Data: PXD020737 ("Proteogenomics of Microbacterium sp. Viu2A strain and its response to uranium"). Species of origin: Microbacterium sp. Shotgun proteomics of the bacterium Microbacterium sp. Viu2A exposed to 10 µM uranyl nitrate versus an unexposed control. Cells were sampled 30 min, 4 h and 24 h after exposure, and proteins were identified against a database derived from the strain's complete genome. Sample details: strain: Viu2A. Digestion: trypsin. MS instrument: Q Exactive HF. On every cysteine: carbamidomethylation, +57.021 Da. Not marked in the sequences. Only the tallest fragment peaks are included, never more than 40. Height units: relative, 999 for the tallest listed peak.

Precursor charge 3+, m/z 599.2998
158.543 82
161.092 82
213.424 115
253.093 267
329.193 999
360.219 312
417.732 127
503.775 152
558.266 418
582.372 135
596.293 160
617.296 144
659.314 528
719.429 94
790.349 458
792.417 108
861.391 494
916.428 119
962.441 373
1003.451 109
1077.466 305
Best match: RKPTVHDTAMTGGDGPR, probability 99%
Modified residues: none
Precursor mass error: -1.1 ppm
Bonds covered: 8 of 16
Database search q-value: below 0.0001
Explained peaks:
253.093  HD internal
329.193  y3
360.219  b6^2
417.732  b7^2
503.775  b9^2
558.266  y6
582.372  b5
659.314  y7
719.429  b6
790.349  y8
861.391  y9
962.441  y10
1077.466  y11